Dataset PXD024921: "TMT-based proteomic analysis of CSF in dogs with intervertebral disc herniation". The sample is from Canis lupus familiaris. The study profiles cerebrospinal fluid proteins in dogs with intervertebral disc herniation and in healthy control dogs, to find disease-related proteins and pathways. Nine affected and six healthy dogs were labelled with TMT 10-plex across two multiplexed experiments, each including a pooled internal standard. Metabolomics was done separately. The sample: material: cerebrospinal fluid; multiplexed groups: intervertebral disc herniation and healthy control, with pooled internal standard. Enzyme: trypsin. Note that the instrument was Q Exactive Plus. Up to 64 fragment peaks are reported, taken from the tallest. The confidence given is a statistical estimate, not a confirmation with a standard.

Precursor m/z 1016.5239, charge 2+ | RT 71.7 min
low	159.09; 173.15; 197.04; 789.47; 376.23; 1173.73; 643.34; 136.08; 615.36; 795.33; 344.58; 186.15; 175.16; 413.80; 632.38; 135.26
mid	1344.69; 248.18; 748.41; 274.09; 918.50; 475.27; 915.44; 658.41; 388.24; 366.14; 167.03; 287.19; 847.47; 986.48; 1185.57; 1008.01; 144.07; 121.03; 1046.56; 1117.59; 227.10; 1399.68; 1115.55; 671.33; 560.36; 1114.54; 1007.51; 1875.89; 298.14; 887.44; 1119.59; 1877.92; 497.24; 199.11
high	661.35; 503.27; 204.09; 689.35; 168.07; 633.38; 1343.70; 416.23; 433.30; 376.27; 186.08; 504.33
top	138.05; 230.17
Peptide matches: {"(+229.16)-GESWPEAQAVDEAGK(+229.16)": "firm"}
Modifications: a TMT 6/10/11-plex tag on the N-terminus and a TMT 6/10/11-plex tag on K15 | Formula: C83[13C]8H140N20[15N]2O30 | Intensity explained: 58% | Bonds covered: 13 of 14 | Measured neutral mass: 2031.033 Da
Fragment ions:
159.09 → imm(W)
199.11 → internal PE-CO
227.10 → internal PE
230.17 → tag ion
287.19 → b1
298.14 → internal PEA
376.27 → y1
388.24 → a2
416.23 → b2
433.30 → y2
475.27 → a3
497.24 → internal PEAQA
503.27 → b3
504.33 → y3
615.36 → y4-H2O
633.38 → y4
661.35 → a4
671.33 → b4-H2O
689.35 → b4
748.41 → y5
847.47 → y6
887.44 → a6
915.44 → b6
918.50 → y7
986.48 → b7
1007.51 → precursor-H2O^2+
1008.01 → precursor-NH3^2+
1046.56 → y8
1114.54 → b8
1115.55 → b8 isotope
1117.59 → y9
1185.57 → b9
1343.70 → y11
1399.68 → b11